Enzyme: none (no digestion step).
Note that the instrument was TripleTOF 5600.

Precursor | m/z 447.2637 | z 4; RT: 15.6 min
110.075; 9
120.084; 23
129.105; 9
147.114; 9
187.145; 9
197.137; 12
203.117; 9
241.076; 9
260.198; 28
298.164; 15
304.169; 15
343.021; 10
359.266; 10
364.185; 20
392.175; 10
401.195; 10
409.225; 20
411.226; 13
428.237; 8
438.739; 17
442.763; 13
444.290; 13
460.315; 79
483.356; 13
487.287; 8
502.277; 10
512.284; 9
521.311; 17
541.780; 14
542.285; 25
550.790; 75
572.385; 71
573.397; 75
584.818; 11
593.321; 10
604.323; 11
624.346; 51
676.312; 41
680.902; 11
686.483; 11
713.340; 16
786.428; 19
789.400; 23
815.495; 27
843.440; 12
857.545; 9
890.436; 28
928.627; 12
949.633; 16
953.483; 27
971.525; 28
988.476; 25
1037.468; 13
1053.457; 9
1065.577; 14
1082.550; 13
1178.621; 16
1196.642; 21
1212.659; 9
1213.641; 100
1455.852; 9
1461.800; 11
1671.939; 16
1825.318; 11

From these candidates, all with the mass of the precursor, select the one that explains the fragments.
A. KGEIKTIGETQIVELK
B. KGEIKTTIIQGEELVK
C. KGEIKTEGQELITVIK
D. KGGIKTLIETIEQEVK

It's C: KGEIKTEGQELITVIK. Matched b and y ions per candidate: 4 for A, 3 for B, 13 for C and 2 for D.

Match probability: 99%
Annotation:
mz,ion
129.105,y1-H2O
147.114,y1
260.198,y2
359.266,y3
411.226,b4-NH3
428.237,b4
442.763,precursor-H2O⁴⁺
460.315,y4
541.780,b10-H2O²⁺
542.285,b10-NH3²⁺
550.790,b10²⁺
573.397,y5
686.483,y6
786.428,b7
815.495,y7
843.440,b8
953.483,b9-H2O
971.525,b9
1082.550,b10-H2O
1196.642,b11-NH3
1212.659,y11-H2O
1213.641,b11